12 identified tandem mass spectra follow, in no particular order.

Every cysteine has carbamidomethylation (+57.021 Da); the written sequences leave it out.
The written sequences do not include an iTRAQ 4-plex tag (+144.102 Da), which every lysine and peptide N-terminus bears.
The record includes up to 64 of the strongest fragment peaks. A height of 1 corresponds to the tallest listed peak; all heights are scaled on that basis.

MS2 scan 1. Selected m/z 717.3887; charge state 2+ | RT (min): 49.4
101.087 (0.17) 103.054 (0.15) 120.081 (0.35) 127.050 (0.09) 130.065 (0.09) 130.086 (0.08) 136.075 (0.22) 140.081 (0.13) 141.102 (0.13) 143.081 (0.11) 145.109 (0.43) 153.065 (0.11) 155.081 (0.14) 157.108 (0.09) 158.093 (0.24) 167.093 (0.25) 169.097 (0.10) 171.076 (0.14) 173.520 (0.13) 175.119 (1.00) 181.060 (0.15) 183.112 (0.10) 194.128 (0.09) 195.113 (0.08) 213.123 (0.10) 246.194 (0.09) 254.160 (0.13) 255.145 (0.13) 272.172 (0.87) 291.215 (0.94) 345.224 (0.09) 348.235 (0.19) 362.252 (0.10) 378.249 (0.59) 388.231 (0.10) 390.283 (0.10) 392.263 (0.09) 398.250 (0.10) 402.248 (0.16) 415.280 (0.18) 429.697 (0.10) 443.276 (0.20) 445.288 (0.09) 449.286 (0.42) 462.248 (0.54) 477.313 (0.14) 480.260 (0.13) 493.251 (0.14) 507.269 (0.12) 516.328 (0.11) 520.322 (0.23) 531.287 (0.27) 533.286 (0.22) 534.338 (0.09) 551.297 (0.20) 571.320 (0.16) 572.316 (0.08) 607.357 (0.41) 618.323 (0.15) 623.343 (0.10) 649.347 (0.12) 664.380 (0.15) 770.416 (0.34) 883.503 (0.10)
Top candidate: YATALYSAASK, probability 0.90
Assignments: 291.215 (y1), 378.249 (y2), 449.286 (y3), 520.322 (y4), 607.357 (y5), 770.416 (y6), 883.503 (y7), 480.260 (b3), 551.297 (b4), 664.380 (b5), 462.248 (b3-H2O), 533.286 (b4-H2O), 136.075 (immonium Y), 145.109 (cleaved tag)

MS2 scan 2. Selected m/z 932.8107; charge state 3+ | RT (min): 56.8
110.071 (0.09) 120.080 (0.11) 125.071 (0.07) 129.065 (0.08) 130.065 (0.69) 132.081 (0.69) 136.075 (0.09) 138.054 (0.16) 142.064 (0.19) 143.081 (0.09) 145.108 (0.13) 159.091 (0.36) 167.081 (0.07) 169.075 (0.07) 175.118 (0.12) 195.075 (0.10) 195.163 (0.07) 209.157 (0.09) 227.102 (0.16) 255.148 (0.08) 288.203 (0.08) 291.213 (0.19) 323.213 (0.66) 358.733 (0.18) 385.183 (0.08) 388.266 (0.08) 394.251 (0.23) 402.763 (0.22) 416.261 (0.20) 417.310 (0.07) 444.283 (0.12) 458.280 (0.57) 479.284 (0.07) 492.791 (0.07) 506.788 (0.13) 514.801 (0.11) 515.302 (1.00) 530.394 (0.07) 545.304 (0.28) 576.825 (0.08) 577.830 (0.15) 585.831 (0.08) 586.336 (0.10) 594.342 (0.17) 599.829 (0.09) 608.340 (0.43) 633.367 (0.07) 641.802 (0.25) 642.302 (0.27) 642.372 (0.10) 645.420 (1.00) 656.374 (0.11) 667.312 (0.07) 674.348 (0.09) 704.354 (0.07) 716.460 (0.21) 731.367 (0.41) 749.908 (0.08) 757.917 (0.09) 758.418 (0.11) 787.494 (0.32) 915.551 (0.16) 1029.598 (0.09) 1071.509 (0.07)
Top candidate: KIDAAQNWLADPNGGPEGEEQIR, probability 0.99
Assignments: 175.118 (y1), 288.203 (y2), 416.261 (y3), 545.304 (y4), 674.348 (y5), 731.367 (y6), 1071.509 (y10), 641.802 (y12(2+)), 417.310 (b1), 209.157 (b1(2+)), 530.394 (b2), 645.420 (b3), 323.213 (b3(2+)), 716.460 (b4), 358.733 (b4(2+)), 787.494 (b5), 394.251 (b5(2+)), 915.551 (b6), 458.280 (b6(2+)), 1029.598 (b7), 515.302 (b7(2+)), 608.340 (b8(2+)), 757.917 (b11(2+)), 506.788 (b7-NH3(2+)), 599.829 (b8-NH3(2+)), 656.374 (b9-NH3(2+)), 143.081 (int. AA), 227.102 (int. PE), 385.183 (int. AAQN), 159.091 (immonium W), 145.108 (cleaved tag), 642.302 (y12(2+) M+1), 758.418 (b11(2+) M+1)

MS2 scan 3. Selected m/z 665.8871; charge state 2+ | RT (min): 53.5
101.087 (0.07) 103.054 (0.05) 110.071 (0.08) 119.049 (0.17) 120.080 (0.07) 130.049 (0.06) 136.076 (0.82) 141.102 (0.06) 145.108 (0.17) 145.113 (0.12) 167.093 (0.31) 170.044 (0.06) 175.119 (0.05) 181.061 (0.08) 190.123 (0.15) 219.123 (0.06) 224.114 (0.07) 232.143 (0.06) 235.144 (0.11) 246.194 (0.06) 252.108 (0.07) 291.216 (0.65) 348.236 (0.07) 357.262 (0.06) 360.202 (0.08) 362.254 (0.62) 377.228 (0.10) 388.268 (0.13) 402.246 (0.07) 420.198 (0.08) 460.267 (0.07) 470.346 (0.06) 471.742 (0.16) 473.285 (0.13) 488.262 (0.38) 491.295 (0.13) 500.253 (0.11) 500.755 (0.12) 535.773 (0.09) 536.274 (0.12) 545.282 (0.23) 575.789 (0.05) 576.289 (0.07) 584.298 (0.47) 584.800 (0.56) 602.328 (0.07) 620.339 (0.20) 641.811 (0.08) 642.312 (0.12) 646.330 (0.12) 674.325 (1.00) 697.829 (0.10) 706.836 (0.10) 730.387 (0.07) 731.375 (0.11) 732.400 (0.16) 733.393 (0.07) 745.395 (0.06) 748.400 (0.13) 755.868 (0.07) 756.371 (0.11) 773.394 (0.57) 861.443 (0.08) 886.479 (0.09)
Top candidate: VLIEGSINSVR, probability 0.85
Assignments: 175.119 (y1), 732.400 (y7), 861.443 (y8), 357.262 (b2), 470.346 (b3), 145.108 (cleaved tag)

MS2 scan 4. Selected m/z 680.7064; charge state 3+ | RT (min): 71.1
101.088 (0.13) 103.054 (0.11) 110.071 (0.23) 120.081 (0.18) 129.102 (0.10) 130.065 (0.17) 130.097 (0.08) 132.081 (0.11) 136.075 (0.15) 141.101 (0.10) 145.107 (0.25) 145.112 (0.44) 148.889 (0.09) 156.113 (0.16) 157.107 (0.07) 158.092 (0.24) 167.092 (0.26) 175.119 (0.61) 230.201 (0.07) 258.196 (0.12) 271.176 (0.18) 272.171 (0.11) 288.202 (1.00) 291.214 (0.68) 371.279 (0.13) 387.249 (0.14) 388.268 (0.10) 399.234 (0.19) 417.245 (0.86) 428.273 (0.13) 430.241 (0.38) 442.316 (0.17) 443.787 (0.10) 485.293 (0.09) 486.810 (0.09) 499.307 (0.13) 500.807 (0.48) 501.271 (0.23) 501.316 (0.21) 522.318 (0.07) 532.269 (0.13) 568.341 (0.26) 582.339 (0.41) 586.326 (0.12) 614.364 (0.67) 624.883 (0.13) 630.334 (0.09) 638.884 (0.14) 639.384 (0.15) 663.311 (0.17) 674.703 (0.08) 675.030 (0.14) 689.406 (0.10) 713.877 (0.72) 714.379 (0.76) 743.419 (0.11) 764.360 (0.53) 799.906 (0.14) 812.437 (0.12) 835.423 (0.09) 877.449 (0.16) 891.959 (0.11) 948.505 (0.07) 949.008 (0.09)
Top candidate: ILAGDKNYITMDELR, probability 0.99
Assignments: 175.119 (y1), 288.202 (y2), 417.245 (y3), 532.269 (y4), 663.311 (y5), 764.360 (y6), 877.449 (y7), 713.877 (y10(2+)), 799.906 (y12(2+)), 835.423 (y13(2+)), 891.959 (y14(2+)), 258.196 (b1), 371.279 (b2), 442.316 (b3), 614.364 (b5), 443.787 (b6(2+)), 500.807 (b7(2+)), 582.339 (b8(2+)), 638.884 (b9(2+)), 689.406 (b10(2+)), 812.437 (b12(2+)), 157.107 (y1-H2O), 158.092 (y1-NH3), 271.176 (y2-NH3), 399.234 (y3-H2O), 230.201 (a1), 674.703 (precursor-H2O(3+)), 675.030 (precursor-NH3(3+)), 387.249 (int. KN), 136.075 (immonium Y), 639.384 (b9(2+) M+1), 714.379 (y10(2+) M+1)

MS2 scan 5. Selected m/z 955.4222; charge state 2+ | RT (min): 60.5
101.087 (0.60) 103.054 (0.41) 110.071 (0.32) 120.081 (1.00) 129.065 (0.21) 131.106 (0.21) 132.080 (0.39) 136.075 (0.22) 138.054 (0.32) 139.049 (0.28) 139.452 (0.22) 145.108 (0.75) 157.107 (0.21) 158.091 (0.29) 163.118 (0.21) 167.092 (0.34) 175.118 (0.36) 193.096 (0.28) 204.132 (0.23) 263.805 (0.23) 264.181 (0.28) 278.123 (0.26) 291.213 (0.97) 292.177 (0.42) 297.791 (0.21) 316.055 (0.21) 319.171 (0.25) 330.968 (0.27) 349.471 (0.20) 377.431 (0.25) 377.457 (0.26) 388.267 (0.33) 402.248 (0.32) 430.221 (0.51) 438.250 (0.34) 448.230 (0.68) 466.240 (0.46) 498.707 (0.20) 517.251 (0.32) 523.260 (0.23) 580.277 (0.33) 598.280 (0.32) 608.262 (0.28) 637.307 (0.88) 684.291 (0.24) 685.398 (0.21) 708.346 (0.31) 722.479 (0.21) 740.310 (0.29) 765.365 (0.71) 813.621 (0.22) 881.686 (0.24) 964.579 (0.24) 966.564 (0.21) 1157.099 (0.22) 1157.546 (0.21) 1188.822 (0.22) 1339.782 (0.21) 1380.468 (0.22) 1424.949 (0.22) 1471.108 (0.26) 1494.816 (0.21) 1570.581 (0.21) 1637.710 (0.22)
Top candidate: FSSCGGGGGSFGAGGGFGSR, probability 0.98
Assignments: 175.118 (y1), 319.171 (y3), 523.260 (y5), 580.277 (y6), 637.307 (y7), 708.346 (y8), 765.365 (y9), 292.177 (b1), 466.240 (b3), 740.310 (b6), 157.107 (y1-H2O), 158.091 (y1-NH3), 448.230 (b3-H2O), 608.262 (b4-H2O), 264.181 (a1), 438.250 (a3), 120.081 (immonium F), 145.108 (cleaved tag)

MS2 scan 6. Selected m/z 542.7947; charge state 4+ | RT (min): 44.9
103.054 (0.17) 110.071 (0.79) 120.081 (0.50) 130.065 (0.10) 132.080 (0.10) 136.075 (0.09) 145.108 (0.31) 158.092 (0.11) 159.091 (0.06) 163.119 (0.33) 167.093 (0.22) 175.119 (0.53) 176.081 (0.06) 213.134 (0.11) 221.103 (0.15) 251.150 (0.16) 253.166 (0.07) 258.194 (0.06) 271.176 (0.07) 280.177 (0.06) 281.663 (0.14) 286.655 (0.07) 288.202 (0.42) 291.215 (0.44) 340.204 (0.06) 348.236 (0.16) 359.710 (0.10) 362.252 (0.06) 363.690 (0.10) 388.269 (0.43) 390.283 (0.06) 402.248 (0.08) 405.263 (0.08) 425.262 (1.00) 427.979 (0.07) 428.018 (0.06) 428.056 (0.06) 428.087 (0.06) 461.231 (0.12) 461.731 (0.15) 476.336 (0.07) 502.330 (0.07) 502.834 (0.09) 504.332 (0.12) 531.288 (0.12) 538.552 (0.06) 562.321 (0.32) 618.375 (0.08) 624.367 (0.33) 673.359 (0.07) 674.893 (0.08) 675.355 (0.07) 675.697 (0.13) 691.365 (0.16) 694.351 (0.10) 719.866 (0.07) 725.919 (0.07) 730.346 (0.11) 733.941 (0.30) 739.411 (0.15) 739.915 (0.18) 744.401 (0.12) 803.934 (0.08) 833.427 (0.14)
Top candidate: LFVGGIKEDTEEHHLR, probability 0.90; alternatively IFVGGIKEDTEEHHLR, probability 0.05
Leucine and isoleucine cannot be told apart here.
Assignments for the first candidate: 175.119 (y1), 288.202 (y2), 425.262 (y3), 213.134 (y3(2+)), 562.321 (y4), 281.663 (y4(2+)), 691.365 (y5), 461.231 (y7(2+)), 258.194 (b1), 405.263 (b2), 504.332 (b3), 618.375 (b5), 502.330 (b7(2+)), 624.367 (b9(2+)), 674.893 (b10(2+)), 739.411 (b11(2+)), 803.934 (b12(2+)), 158.092 (y1-NH3), 271.176 (y2-NH3), 673.359 (y5-H2O), 476.336 (a3), 251.150 (int. HL), 402.248 (int. KE), 110.071 (immonium H), 120.081 (immonium F), 145.108 (cleaved tag), 739.915 (b11(2+) M+1)

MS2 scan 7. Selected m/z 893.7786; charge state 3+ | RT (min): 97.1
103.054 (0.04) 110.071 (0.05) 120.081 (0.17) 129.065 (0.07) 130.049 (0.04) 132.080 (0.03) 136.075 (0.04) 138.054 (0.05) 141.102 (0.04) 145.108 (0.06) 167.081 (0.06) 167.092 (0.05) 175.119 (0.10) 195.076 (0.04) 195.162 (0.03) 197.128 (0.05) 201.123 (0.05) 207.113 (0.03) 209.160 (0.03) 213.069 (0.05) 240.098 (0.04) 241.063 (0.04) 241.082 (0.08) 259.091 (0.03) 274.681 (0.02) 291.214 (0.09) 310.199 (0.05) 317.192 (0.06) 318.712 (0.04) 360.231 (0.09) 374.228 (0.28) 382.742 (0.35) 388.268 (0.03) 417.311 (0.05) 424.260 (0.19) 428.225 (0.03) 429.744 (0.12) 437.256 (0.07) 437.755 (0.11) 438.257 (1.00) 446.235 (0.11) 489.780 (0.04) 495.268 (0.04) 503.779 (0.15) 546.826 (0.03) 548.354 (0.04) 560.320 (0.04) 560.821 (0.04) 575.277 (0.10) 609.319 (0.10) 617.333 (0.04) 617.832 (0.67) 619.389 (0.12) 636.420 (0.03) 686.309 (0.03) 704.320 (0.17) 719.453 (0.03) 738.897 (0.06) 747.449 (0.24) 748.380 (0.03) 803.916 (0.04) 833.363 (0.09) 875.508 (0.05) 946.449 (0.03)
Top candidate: KMAQQMLDLEEQLEEEEAAR, probability 0.99
Assignments: 175.119 (y1), 317.192 (y3), 446.235 (y4), 575.277 (y5), 704.320 (y6), 833.363 (y7), 946.449 (y8), 417.311 (b1), 209.160 (b1(2+)), 548.354 (b2), 274.681 (b2(2+)), 619.389 (b3), 310.199 (b3(2+)), 747.449 (b4), 374.228 (b4(2+)), 875.508 (b5), 438.257 (b5(2+)), 503.779 (b6(2+)), 560.320 (b7(2+)), 617.832 (b8(2+)), 738.897 (b10(2+)), 428.225 (y4-H2O), 686.309 (y6-H2O), 429.744 (b5-NH3(2+)), 495.268 (b6-NH3(2+)), 609.319 (b8-NH3(2+)), 719.453 (a4), 560.821 (b7(2+) M+1)

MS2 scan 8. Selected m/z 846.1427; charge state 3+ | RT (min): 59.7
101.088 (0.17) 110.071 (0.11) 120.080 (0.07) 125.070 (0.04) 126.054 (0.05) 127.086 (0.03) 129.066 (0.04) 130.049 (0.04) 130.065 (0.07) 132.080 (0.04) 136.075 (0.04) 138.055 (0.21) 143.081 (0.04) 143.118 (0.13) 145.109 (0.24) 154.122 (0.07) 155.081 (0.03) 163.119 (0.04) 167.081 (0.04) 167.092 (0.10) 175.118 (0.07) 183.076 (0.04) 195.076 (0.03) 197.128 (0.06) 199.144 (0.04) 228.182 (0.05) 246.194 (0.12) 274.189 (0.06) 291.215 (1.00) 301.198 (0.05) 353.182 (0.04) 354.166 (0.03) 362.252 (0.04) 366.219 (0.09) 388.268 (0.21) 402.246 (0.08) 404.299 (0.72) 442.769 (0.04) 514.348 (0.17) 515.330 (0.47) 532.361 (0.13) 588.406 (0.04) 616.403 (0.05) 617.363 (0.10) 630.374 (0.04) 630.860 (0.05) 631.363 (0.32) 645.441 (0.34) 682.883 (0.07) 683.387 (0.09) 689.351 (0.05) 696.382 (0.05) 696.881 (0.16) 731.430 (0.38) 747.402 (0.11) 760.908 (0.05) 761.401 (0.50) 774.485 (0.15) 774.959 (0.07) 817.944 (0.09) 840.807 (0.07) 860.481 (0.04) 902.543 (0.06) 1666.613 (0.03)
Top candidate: AQKDEEKMEIQEIQLK, probability 0.99
Assignments: 291.215 (y1), 404.299 (y2), 532.361 (y3), 645.441 (y4), 774.485 (y5), 902.543 (y6), 616.403 (b3), 731.430 (b4), 366.219 (b4(2+)), 631.363 (b7(2+)), 696.881 (b8(2+)), 761.401 (b9(2+)), 817.944 (b10(2+)), 274.189 (y1-NH3), 514.348 (y3-H2O), 515.330 (y3-NH3), 442.769 (y6-H2O(2+)), 588.406 (a3), 402.246 (int. EK), 145.109 (cleaved tag)

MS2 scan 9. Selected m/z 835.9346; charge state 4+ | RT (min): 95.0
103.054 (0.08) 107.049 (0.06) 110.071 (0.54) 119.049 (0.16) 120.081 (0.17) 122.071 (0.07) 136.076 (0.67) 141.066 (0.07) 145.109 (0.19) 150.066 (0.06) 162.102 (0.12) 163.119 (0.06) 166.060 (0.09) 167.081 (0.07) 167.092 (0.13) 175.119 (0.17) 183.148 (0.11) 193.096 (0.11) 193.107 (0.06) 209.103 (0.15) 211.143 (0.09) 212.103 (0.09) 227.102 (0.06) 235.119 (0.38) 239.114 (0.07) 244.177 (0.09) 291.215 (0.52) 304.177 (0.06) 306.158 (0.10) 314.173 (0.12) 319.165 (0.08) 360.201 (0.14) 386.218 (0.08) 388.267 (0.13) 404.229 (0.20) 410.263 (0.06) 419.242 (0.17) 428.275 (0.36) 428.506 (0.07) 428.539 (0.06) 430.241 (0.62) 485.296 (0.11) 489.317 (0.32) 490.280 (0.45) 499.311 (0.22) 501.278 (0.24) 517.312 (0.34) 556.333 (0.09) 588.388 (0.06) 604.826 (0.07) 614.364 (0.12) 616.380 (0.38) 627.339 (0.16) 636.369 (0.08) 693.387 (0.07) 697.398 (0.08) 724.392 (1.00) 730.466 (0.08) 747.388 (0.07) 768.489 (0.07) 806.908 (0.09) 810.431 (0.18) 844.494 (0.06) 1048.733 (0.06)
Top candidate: TTGIVLDSGDGVTHNVPIYEGYALPHAIMR, probability 0.90
Assignments: 175.119 (y1), 306.158 (y2), 419.242 (y3), 490.280 (y4), 627.339 (y5), 314.173 (y5(2+)), 724.392 (y6), 404.229 (b3), 517.312 (b4), 616.380 (b5), 844.494 (b7), 806.908 (y14-H2O(2+)), 386.218 (b3-H2O), 489.317 (a4), 183.148 (int. PI-CO), 209.103 (int. HA), 211.143 (int. PI), 235.119 (int. PH), 239.114 (int. TH), 110.071 (immonium H), 136.076 (immonium Y), 145.109 (cleaved tag)

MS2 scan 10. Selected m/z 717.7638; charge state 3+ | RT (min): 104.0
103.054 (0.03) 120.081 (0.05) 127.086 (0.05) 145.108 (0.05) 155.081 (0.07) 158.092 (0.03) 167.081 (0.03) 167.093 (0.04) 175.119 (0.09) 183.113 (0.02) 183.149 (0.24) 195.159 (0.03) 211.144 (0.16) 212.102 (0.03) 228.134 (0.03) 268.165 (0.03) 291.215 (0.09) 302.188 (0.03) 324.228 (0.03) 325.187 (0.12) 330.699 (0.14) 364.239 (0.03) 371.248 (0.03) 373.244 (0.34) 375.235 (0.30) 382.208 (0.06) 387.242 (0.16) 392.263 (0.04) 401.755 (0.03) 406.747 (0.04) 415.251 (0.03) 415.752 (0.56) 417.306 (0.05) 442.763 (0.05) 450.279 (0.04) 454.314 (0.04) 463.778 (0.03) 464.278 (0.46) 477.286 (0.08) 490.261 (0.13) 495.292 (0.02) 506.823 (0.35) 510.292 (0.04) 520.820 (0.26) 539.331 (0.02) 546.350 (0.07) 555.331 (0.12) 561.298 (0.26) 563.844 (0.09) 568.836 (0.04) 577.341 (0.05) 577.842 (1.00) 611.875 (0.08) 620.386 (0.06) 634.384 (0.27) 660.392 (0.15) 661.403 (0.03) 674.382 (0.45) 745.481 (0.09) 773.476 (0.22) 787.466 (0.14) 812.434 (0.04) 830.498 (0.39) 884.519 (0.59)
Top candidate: KEGGLGPLNIPLLADVTR, probability 0.99
Assignments: 175.119 (y1), 375.235 (y3), 490.261 (y4), 561.298 (y5), 674.382 (y6), 787.466 (y7), 884.519 (y8), 442.763 (y8(2+)), 417.306 (b1), 546.350 (b2), 302.188 (b3(2+)), 660.392 (b4), 330.699 (b4(2+)), 773.476 (b5), 387.242 (b5(2+)), 830.498 (b6), 415.752 (b6(2+)), 464.278 (b7(2+)), 520.820 (b8(2+)), 577.842 (b9(2+)), 634.384 (b10(2+)), 158.092 (y1-NH3), 406.747 (b6-H2O(2+)), 568.836 (b9-H2O(2+)), 745.481 (a5), 127.086 (int. GP-CO), 155.081 (int. GP), 183.149 (int. PL-CO), 211.144 (int. PL), 228.134 (int. LN), 268.165 (int. LGP), 324.228 (int. IPL), 325.187 (int. PLN), 382.208 (int. GPLN), 510.292 (int. PLLAD), 145.108 (cleaved tag)

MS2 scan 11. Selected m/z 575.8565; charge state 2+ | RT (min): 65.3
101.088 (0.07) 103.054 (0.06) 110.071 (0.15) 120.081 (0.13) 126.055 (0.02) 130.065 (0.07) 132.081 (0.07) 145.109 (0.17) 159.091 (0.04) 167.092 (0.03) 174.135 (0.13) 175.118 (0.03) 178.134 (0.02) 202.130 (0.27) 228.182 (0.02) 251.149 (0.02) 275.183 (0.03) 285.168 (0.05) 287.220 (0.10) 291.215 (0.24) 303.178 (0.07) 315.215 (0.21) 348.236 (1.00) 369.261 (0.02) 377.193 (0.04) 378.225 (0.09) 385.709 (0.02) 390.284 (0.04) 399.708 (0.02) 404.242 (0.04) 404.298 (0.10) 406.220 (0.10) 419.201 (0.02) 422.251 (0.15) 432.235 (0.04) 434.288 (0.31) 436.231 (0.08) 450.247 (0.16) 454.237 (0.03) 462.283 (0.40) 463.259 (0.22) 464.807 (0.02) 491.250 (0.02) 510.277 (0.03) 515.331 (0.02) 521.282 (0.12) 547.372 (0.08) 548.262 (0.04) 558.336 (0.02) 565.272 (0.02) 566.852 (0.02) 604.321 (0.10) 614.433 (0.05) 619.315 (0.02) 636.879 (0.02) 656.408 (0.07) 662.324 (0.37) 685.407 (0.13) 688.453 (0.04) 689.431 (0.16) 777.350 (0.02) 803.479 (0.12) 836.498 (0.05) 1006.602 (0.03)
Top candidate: GLFIIDGK, probability 0.99
Assignments: 291.215 (y1), 348.236 (y2), 463.259 (y3), 689.431 (y5), 836.498 (y6), 202.130 (b1), 315.215 (b2), 462.283 (b3), 688.453 (b5), 803.479 (b6), 558.336 (y4-H2O), 174.135 (a1), 287.220 (a2), 434.288 (a3), 566.852 (precursor-H2O(2+)), 120.081 (immonium F), 145.109 (cleaved tag)

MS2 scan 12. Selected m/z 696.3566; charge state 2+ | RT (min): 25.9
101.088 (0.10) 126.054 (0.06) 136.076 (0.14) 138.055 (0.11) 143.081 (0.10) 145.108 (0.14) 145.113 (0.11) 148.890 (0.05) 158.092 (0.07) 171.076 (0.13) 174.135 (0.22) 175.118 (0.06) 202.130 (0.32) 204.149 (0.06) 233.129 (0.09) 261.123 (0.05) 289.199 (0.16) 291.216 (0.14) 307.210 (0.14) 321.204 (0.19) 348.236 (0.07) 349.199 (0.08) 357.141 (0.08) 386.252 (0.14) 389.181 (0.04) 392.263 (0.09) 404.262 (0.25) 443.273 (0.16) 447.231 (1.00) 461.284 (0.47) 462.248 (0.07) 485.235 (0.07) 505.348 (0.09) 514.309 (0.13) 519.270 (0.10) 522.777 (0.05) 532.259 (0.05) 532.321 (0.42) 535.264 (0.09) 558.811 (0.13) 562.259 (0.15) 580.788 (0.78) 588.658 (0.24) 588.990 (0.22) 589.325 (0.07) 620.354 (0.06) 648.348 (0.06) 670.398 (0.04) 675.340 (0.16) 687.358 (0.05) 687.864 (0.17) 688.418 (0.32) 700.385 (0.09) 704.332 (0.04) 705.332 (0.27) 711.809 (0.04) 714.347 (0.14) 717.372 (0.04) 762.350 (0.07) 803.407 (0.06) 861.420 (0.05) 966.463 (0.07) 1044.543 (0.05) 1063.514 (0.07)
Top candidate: SPPYQLDSQGR, probability 0.99
Assignments: 175.118 (y1), 447.231 (y4), 562.259 (y5), 675.340 (y6), 803.407 (y7), 966.463 (y8), 1063.514 (y9), 532.259 (y9(2+)), 580.788 (y10(2+)), 717.372 (b5), 158.092 (y1-NH3), 204.149 (a1), 687.358 (precursor-H2O(2+)), 389.181 (int. PYQ), 714.347 (int. PPYQLD), 136.076 (immonium Y), 145.108 (cleaved tag)

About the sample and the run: The material is from Homo sapiens. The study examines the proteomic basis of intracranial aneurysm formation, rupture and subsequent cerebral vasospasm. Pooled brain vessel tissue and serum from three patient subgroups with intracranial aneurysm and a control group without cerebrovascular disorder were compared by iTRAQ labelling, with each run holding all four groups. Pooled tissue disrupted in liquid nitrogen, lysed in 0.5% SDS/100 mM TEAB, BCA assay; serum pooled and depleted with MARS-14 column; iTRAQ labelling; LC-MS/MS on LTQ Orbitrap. The sample: material: brain vessel tissue; groups in itraq mix: control and three intracranial aneurysm subgroups (pooled). Protease for the digest: trypsin. Instrument: LTQ Orbitrap (fragmentation by HCD).